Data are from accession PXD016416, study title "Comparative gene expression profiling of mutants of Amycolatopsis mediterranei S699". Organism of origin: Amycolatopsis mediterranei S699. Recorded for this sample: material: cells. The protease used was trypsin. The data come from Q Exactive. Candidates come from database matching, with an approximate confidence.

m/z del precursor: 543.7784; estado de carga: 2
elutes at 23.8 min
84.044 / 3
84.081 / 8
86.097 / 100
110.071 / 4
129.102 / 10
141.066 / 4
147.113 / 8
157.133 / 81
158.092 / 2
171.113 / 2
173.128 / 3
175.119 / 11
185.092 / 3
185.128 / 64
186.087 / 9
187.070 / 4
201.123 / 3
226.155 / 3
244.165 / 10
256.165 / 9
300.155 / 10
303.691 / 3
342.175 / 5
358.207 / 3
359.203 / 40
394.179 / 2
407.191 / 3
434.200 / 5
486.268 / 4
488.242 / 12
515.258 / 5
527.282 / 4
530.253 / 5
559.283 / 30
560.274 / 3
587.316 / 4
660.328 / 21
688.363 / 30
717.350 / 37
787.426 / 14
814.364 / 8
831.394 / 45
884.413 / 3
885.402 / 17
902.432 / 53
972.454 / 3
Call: ALANGTAEPSR
Conf.: almost certain, 99%
Modified residues: none
Chemical formula: C44H75N15O17
Calculated monoisotopic mass: 1085.5465 Da
Mass error: -3.9 ppm
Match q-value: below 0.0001
Protein match: Aspartate ammonia-lyase (RAM_12240, A0A9R0NUM2)
Protein positions: 121-131
Protein's organism: Amycolatopsis mediterranei
Residues the ladder does not order: A1-L2, P9-S10
Peaks accounted for: 84.04 E-H2O immonium, 86.10 L/I immonium, 157.13 a2, 158.09 y1-NH3, 175.12 y1, 185.09 int. PS, 185.13 b2, 186.09 int. AN, 256.17 b3, 342.18 y3-NH3, 359.20 y3, 407.19 y8-H2O^2+, 488.24 y4, 559.28 y5, 660.33 y6, 717.35 y7, 814.36 y8-NH3, 831.39 y8, 884.41 y9-H2O, 885.40 y9-NH3, 902.43 y9